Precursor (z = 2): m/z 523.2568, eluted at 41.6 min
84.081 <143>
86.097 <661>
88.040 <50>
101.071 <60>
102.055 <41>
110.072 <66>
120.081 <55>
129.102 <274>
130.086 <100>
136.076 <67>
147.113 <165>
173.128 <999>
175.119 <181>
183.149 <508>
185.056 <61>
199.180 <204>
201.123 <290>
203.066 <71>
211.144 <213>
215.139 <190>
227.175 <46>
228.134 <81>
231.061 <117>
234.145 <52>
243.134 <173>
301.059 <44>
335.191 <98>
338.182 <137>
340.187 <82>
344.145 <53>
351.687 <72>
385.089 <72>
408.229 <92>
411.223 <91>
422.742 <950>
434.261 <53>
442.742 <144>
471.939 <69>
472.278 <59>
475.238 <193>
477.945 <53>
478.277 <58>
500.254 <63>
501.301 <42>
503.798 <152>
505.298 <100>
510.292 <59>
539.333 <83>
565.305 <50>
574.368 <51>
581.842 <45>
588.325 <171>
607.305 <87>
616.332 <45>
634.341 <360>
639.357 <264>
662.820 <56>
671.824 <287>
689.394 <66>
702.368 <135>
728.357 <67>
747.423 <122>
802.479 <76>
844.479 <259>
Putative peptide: DDLNLHYR
Confidence in the match: 90%
Modifications: none
Calculated monoisotopic mass: 1044.4989 Da
Share of listed intensity explained: 22%
Bond coverage: 6 of 7
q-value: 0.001
Protein match: SPRY domain containing 3 (Spryd3, E9Q9B3)
Protein's organism: Mus musculus
Fragment ions:
- imm(L/I), 86.10
- a1, 88.04
- imm(H), 110.07
- imm(Y), 136.08
- y1, 175.12
- a2, 203.07
- b2, 231.06
- y2, 338.18
- b3, 344.15
- y5 2+, 351.69
- y6 2+, 408.23
- y3, 475.24
- internal LNLH, 478.28
- y4, 588.33
- y5, 702.37

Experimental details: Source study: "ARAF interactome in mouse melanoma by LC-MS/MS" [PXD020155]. Species: Mus musculus. Sample details: strain: NRAS-mutated mouse melanoma cells; material: cultured melanoma cells; medium: HAM F-12 with 10% fetal bovine serum; extract: anti-ARAF immunoprecipitation, on-bead tryptic digest. Cleaved with trypsin. Run on Q Exactive HF-X, fragmented with HCD.